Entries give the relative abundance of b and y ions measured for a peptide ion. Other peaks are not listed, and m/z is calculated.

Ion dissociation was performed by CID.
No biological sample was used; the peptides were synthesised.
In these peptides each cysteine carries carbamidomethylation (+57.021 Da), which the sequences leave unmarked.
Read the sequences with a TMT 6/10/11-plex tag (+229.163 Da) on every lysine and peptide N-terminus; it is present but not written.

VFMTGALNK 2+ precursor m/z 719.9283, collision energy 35
329.239 509 b1+
376.276 260 y1+
476.307 569 b2+
490.319 370 y2+
603.403 340 y3+
607.348 470 b3+
674.440 180 y4+
708.395 190 b4+
731.461 450 y5+
765.417 200 b5+
832.509 699 y6+
836.454 360 b6+
949.538 270 b7+
963.549 500 y7+
1063.581 170 b8+
1110.618 999 y8+

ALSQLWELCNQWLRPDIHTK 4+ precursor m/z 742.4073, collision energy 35
243.160 10 y4+++
301.207 40 b1+
307.695 30 y3++
364.237 180 y4++
376.276 200 y1+
403.582 30 y8+++
414.291 80 b2+
421.750 10 y5++
465.608 40 y9+++
470.277 30 y6++
477.323 300 y2+
501.323 70 b3+
508.295 20 y10+++
546.309 50 y11+++
548.327 290 y7++
599.652 130 y12+++
604.869 380 y8++
614.382 130 y3+
629.382 619 b4+
637.347 190 y13+++
680.361 90 y14+++
697.909 519 y9++
727.466 290 y4+
761.938 150 y10++
780.082 30 y16+++
818.960 410 y11++
842.493 60 y5+
864.451 140 b19+++
889.474 20 y19+++
898.975 689 y12++
928.545 160 b6+
939.546 100 y6+
955.517 470 y13++
1014.538 190 b14++
1020.038 420 y14++
1057.588 220 b7+
1063.064 20 b15++
1095.647 40 y7+
1113.078 200 y15++
1120.578 999 b16++
1169.620 30 y16++
1170.672 120 b8+
1177.120 140 b17++
1296.173 10 b19++
1330.703 30 b9+
1444.746 10 b10+
1572.804 10 b11+

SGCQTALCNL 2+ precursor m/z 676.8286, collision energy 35
246.145 100 y2+
317.202 20 b1+
374.224 10 b2+
406.175 360 y3+
519.260 260 y4+
534.254 50 b3+
590.297 100 y5+
662.313 190 b4+
691.344 60 y6+
763.361 180 b5+
819.403 20 y7+
834.398 659 b6+
947.482 999 b7+
1107.512 310 b8+

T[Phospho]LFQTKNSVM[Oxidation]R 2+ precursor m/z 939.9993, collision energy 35
411.184 30 b1+
508.255 20 y4+
524.268 10 b2+
622.298 20 y5+
671.337 40 b3+
678.369 40 y9++
729.892 30 b8++
734.911 80 y10++
779.426 20 b9++
799.395 40 b4+
852.943 70 b10++
900.443 999 b5+
979.556 20 y6+
1080.603 50 y7+
1208.662 30 y8+
1257.701 20 b6+
1355.730 40 y9+
1371.744 10 b7+
1468.814 110 y10+
1704.880 10 b10+

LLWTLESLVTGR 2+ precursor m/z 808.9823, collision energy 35
316.690 70 y6++
333.188 60 y3+
343.254 559 b1+
432.257 50 y4+
456.338 739 b2+
488.277 10 y9++
545.341 60 y5+
581.317 20 y10++
632.373 609 y6+
637.859 80 y11++
642.418 380 b3+
743.465 420 b4+
761.415 440 y7+
856.549 350 b5+
874.499 320 y8+
975.547 699 y9+
985.592 460 b6+
1072.624 150 b7+
1161.626 999 y10+
1185.708 110 b8+
1274.710 869 y11+
1284.776 170 b9+
1385.824 40 b10+
1442.846 50 b11+

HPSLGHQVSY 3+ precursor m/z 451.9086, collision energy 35
182.081 306 y1+
269.113 336 y2+
276.161 82 b3++
317.153 20 y5++
332.703 20 b4++
345.664 20 y6++
361.213 112 b5++
367.229 408 b1+
368.182 92 y3+
402.206 41 y7++
429.743 357 b6++
445.722 693 y8++
464.282 20 b2+
493.772 296 b7++
494.248 734 y9++
496.240 41 y4+
543.306 999 b8++
551.314 10 b3+
586.822 826 b9++
633.299 10 y5+
664.398 10 b4+
690.321 31 y6+
721.419 31 b5+
803.405 20 y7+
858.478 10 b6+